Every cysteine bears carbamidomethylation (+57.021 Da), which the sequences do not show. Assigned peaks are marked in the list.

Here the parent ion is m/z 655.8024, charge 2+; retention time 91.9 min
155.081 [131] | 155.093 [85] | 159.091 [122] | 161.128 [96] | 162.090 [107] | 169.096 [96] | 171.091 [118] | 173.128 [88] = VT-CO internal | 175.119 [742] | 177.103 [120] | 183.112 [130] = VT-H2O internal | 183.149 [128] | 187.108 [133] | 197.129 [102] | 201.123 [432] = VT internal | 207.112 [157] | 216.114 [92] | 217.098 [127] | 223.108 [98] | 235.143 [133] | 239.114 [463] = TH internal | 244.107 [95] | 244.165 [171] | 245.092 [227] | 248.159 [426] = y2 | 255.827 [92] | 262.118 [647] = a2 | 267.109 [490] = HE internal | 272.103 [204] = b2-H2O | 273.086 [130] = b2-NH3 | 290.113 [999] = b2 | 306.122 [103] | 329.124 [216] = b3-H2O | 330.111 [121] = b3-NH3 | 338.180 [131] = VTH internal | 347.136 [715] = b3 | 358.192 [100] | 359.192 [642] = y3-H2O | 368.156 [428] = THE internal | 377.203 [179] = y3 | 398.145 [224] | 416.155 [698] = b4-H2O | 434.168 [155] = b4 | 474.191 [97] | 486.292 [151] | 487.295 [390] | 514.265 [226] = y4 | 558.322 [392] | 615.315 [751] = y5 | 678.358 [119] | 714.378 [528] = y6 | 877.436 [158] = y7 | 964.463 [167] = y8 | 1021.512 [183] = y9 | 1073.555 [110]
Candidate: (fo)-NFGSYVTHETK (prob. 85%)
Modifications: formylation on the N-terminus | Theoretical neutral mass: 1309.5939 Da | Mass error: -2.8 ppm | Bonds covered: 8 of 10 | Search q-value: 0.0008

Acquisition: Sample origin: Mus musculus. Anti-HA immunoprecipitation of Dp71 complexes from adult mouse brain tissue; LC-MS/MS on a Q Exactive. Proteolysis was carried out with trypsin. Which instrument and fragmentation? Q Exactive and HCD.